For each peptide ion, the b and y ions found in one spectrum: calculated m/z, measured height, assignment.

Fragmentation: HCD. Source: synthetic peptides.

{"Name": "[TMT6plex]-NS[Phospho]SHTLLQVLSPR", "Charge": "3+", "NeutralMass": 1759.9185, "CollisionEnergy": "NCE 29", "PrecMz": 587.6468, "mz": [175.119,272.172,359.204,368.155,406.753,418.679,472.288,475.221,511.211,531.763,571.356,595.792,625.864,645.326,699.415,701.868,735.302,812.499,925.583,1026.631,1062.518], "I": [120,140,390,400,40,629,619,569,60,539,759,579,80,200,999,60,80,689,270,200,60], "ion": ["y_1","y_2","y_3","b_4^2+","y_7^2+","b_5^2+","y_4","b_6^2+","b_2","b_7^2+","y_5","b_8^2+","y_11^2+","b_9^2+","y_6","b_10^2+","b_4","y_7","y_8","y_9","b_7"]}

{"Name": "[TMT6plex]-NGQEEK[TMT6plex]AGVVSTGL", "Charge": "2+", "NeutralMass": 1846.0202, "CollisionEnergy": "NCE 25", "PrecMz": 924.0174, "mz": [344.213,529.293,608.340,632.361,636.851,658.336,686.385,735.919,779.435,787.378,829.959,858.470,1060.656,1144.636,1189.699,1215.673], "I": [60,30,130,30,60,100,529,999,410,100,589,440,60,40,40,60], "ion": ["b_1","b_3","b_7^2+","y_7","b_8^2+","b_4","b_9^2+","b_10^2+","b_11^2+","b_5","b_12^2+","b_13^2+","y_9","b_6","y_10","b_7"]}

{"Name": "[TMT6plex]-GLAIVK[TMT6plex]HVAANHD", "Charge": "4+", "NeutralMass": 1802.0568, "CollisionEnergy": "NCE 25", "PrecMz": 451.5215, "mz": [134.045,271.104,374.207,382.178,393.266,407.230,426.288,449.967,456.184,471.313,473.646,511.661,520.865,527.221,557.347,560.807,584.397,589.395,610.341,626.289,683.465], "I": [80,160,50,130,989,70,619,150,110,280,100,609,999,679,70,100,240,500,60,210,60], "ion": ["y_1","y_2","y_8^3+","y_7^2+","b_7^3+","y_9^3+","b_8^3+","b_9^3+","y_4","b_3","b_10^3+","b_11^3+","b_6^2+","y_5","b_12^3+","y_8^2+","b_4","b_7^2+","y_9^2+","y_6","b_5"]}

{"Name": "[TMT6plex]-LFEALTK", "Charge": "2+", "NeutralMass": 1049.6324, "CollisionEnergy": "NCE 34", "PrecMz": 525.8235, "mz": [147.113,248.160,343.254,490.323,619.365,690.402,803.486,904.534], "I": [340,509,160,50,480,999,579,150], "ion": ["y_1","y_2","b_1","b_2","b_3","b_4","b_5","b_6"]}

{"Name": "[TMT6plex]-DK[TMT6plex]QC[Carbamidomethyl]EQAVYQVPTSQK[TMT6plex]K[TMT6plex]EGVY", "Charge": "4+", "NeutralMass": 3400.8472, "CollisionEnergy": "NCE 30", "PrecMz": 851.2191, "mz": [345.197,351.731,415.760,495.776,532.312,560.297,591.368,624.326,655.398,659.845,698.914,709.379,749.438,790.911,797.964,824.472,830.514,854.940,904.474,911.527,993.059,1019.893,1042.593,1078.112,1119.587,1142.141,1318.683,1417.751,1594.921], "I": [110,40,50,40,30,260,30,500,40,939,70,769,40,370,999,90,10,619,220,180,310,50,90,60,20,40,40,40,110], "ion": ["b_1","b_2^2+","b_3^2+","b_4^2+","y_10^3+","b_5^2+","y_6^2+","b_6^2+","y_7^2+","b_7^2+","y_8^2+","b_8^2+","y_9^2+","b_9^2+","y_10^2+","y_5","b_3","b_10^2+","b_11^2+","y_12^2+","y_13^2+","y_20^3+","y_14^2+","y_15^2+","b_5","y_16^2+","b_7","b_8","y_10"]}

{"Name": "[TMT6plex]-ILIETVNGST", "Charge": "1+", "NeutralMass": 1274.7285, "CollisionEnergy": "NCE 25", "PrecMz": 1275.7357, "mz": [343.254,378.162,456.338,569.422,578.278,698.465,707.321,799.513,820.405,898.581,933.489,1012.624,1069.646,1156.677], "I": [290,10,470,709,20,889,10,799,10,999,50,739,310,589], "ion": ["b_1","y_4","b_2","b_3","y_6","b_4","y_7","b_5","y_8","b_6","y_9","b_7","b_8","b_9"]}

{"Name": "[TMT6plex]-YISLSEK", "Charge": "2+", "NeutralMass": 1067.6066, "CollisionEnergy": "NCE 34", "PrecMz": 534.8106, "mz": [147.113,276.155,363.187,393.234,506.318,593.350,706.434,793.466,922.508], "I": [739,360,320,160,310,999,659,869,480], "ion": ["y_1","y_2","y_3","b_1","b_2","b_3","b_4","b_5","b_6"]}

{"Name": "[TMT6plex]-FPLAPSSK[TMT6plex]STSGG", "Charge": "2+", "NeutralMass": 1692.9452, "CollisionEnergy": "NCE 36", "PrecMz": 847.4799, "mz": [377.239,474.291,518.777,554.296,643.897,658.413,687.413,737.937,765.430,781.453,842.497,852.462,939.494,1036.547,1107.584,1220.668,1317.721], "I": [999,100,90,30,50,270,50,40,70,30,20,80,60,569,190,40,400], "ion": ["b_1","b_2","y_9^2+","y_10^2+","b_8^2+","b_4","b_9^2+","b_10^2+","y_6","b_11^2+","b_6","y_7","y_8","y_9","y_10","y_11","y_12"]}

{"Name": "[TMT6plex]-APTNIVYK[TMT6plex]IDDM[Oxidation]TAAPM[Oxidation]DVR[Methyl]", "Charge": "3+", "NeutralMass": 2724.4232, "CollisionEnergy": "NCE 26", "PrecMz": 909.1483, "mz": [189.135,288.203,301.207,499.308,613.351,647.318,673.416,718.355,726.435,729.958,787.471,789.392,825.503,844.985,950.971,969.026,1004.545,1037.475,1040.063,1152.502,1213.119,1219.621], "I": [70,999,230,20,20,40,80,20,20,90,230,20,30,320,20,30,20,70,100,30,40,120], "ion": ["y_1","y_2","b_1","b_3","b_4","y_5","b_8^2+","y_6","b_5","b_9^2+","b_10^2+","y_7","b_6","b_11^2+","y_14^2+","b_13^2+","b_14^2+","y_9","b_15^2+","y_10","y_19^2+","b_18^2+"]}

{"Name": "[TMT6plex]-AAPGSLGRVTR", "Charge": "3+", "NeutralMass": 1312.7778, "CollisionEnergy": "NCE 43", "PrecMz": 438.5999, "mz": [175.119,276.167,294.682,301.207,351.224,372.244,375.235,394.741,423.251,469.297,470.282,471.778,507.296,526.319,570.340,588.358,613.351,845.495,942.548], "I": [999,80,20,330,20,819,160,20,30,30,60,370,130,280,30,20,180,20,30], "ion": ["y_1","y_2","y_5^2+","b_1","y_6^2+","b_2","y_3","y_7^2+","y_8^2+","b_3","b_8^2+","y_9^2+","y_10^2+","b_4","b_10^2+","y_5","b_5","y_8","y_9"]}